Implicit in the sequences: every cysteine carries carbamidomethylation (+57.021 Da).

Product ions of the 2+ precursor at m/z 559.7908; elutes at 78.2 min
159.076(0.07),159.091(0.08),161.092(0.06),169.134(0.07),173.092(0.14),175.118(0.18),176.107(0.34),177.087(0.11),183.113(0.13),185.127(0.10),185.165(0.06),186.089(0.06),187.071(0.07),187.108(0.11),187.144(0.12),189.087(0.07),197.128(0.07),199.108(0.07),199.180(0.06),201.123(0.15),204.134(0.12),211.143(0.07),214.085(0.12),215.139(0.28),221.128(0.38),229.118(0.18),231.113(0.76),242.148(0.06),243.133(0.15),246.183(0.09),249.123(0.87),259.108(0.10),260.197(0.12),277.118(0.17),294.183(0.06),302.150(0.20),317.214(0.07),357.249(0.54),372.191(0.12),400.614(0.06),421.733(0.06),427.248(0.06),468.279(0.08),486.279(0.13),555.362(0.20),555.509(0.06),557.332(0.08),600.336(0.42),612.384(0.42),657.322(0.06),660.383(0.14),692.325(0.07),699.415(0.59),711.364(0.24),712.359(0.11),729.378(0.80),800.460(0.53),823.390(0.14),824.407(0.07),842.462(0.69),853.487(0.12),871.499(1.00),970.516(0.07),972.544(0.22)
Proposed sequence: EFLENEPLK, almost certain
Mods: none
Theoretical neutral mass: 1117.5655 Da
Bonds covered: 5 of 8
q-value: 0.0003
Protein's organism: Aquifex aeolicus
Observed mass: 1117.567 Da
Order not fixed by the main ion series: E1-F2, N5-E6, L8-K9
Fragment assignments:
159.076(0.07) = none,159.091(0.08) = none,161.092(0.06) = none,169.134(0.07) = none,173.092(0.14) = none,175.118(0.18) = none,176.107(0.34) = none,177.087(0.11) = none,183.113(0.13) = none,185.127(0.10) = none,185.165(0.06) = none,186.089(0.06) = none,187.071(0.07) = none,187.108(0.11) = none,187.144(0.12) = none,189.087(0.07) = none,197.128(0.07) = none,199.108(0.07) = none,199.180(0.06) = none,201.123(0.15) = none,204.134(0.12) = none,211.143(0.07) = none,214.085(0.12) = none,215.139(0.28) = none,221.128(0.38) = none,229.118(0.18) = none,231.113(0.76) = none,242.148(0.06) = none,243.133(0.15) = none,246.183(0.09) = none,249.123(0.87) = a2,259.108(0.10) = b2-H2O,260.197(0.12) = y2,277.118(0.17) = b2,294.183(0.06) = none,302.150(0.20) = none,317.214(0.07) = none,357.249(0.54) = y3,372.191(0.12) = b3-H2O,400.614(0.06) = none,421.733(0.06) = y7++,427.248(0.06) = none,468.279(0.08) = y4-H2O,486.279(0.13) = none,555.362(0.20) = none,555.509(0.06) = none,557.332(0.08) = none,600.336(0.42) = y5,612.384(0.42) = none,657.322(0.06) = none,660.383(0.14) = none,692.325(0.07) = none,699.415(0.59) = none,711.364(0.24) = y6-H2O,712.359(0.11) = none,729.378(0.80) = y6,800.460(0.53) = none,823.390(0.14) = none,824.407(0.07) = none,842.462(0.69) = y7,853.487(0.12) = none,871.499(1.00) = none,970.516(0.07) = none,972.544(0.22) = none

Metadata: Derived from Aquifex aeolicus. Cells lysed, total soluble and membrane proteins solubilised in 5% SDS, trypsin digested on S-Trap micro columns; nano-LC C18 (EASY-spray) on Q Exactive Plus, top-10 data-dependent acquisition, Proteome Discoverer/Sequest search. Recorded for this sample: strain: VF5; material: cells; medium: SME mineral medium with thiosulfate under H2/CO2; time: late exponential phase; extract: total protein extract (5% SDS), S-Trap digestion. Digest: trypsin. Fragmentation type: HCD.